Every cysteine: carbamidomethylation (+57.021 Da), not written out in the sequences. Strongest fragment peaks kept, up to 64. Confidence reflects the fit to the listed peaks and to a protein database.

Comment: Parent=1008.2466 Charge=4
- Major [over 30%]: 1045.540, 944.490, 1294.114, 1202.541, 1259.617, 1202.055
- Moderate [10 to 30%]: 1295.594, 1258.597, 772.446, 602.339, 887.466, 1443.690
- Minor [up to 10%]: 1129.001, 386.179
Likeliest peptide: AWQLPEQYRGANSNMHATEAFLALADVTGN[+0.9840]GLWLQR (0.90)
PTMs: deamidation on N30
Elemental formula: C179H269N51O54S
Calculated monoisotopic mass: 4028.9592 Da
Error: -0.5 ppm
Matched intensity: 82%
Bonds covered: 11 of 35
Source protein: Aldose-ketose isomerase (yihS, Q88P39)
Residues: 167-202
Residues whose order the peaks leave open: A1-Q3, L4-F21, L24-A25, G31-L32, W33-R36
Explained peaks: 602.34 = y4, 772.45 = y6, 887.47 = y7, 944.49 = y8, 1045.54 = y9, 1259.62 = y11, 386.18 = b3, 1202.06 = b21++, 1258.60 = b22++, 1294.11 = b23++, 1443.69 = b26++

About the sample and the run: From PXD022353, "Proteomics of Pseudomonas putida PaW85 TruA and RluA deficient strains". The material is from Pseudomonas putida KT2440. Experimental condition: strain: PaW85 (KT2440 isogenic); material: whole cells; genotype: rluA deletion; medium: M9 glucose + casamino acids; time: mid-log phase. Digest: trypsin. Run on LTQ Orbitrap XL.